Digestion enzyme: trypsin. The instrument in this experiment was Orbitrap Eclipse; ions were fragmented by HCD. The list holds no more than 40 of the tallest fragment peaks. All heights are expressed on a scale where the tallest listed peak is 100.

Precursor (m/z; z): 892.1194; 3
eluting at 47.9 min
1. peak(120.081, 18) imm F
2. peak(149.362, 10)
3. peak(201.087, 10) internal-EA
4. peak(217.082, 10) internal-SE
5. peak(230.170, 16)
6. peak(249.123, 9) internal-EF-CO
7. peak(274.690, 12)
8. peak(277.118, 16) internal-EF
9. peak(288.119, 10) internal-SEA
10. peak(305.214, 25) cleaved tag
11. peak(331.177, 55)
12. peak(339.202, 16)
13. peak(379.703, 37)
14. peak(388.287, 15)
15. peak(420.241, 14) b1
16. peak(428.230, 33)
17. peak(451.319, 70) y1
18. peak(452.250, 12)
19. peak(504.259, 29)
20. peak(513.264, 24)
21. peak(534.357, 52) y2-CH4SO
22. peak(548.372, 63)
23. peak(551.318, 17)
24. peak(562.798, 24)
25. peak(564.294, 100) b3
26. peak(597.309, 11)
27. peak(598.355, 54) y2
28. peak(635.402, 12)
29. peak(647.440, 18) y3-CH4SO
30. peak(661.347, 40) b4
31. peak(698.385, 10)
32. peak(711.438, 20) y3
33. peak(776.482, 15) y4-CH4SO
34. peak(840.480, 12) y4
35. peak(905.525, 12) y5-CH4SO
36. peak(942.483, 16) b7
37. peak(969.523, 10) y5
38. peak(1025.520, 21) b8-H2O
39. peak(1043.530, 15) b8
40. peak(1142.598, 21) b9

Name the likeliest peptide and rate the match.
[TMTpro]-DSGPPPSTVSEAEFEEIM[Oxidation]K[TMTpro]
P(correct): 99%